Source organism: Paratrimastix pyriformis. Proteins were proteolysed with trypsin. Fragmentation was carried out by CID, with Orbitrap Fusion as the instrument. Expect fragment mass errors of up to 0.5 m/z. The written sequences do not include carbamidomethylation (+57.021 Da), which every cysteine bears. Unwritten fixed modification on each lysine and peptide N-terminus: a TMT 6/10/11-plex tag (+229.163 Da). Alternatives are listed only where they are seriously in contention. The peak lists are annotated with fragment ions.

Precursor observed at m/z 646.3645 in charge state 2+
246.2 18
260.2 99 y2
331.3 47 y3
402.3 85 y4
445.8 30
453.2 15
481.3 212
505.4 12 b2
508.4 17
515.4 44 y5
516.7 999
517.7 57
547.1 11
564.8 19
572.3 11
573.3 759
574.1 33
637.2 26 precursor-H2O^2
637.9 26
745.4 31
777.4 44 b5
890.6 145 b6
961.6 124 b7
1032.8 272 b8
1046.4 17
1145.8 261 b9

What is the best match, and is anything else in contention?
- FQSNAIAALQ, 99%

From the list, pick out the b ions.
b2, b5, b6, b7, b8 and b9.

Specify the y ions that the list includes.
y2, y3, y4 and y5.

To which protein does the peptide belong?
Histone H3 (PAPYR_6169, A0ABQ8UG10), residues 85 to 94.